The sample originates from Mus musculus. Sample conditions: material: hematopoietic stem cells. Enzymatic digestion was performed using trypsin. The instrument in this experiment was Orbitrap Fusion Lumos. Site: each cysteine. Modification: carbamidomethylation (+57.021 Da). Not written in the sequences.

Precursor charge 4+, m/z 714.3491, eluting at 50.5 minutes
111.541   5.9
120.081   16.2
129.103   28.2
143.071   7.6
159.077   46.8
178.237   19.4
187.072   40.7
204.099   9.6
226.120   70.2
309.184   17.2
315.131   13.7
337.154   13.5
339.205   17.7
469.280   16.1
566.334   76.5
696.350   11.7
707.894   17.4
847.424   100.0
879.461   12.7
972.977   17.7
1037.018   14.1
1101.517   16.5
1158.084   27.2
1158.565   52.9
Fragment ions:
- y1-H2O, 129.10
- a2, 159.08
- b2, 187.07
- int. QP, 226.12
- b3, 315.13
- y6-NH3++, 339.21
- y4, 469.28
- y5, 566.33
- y12++, 707.89
- y22+++, 847.42
- y15++, 879.46
- y18++, 1037.02
- y20++, 1158.08
Likeliest peptide: DAQPQLEEADDDLDSKLNYKPPPQK, good
Mods: none
Formula: C123H192N32O46
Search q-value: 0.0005
From protein: Rho GDP-dissociation inhibitor 2 (Arhgdib, Q61599)
Protein positions: 5-29
Measured neutral mass: 2853.367 Da
Stretches of unproven order: D1-A2, P4-Q5, L6-E7, E8-D10, D11-L13, D14-K20, P22-K25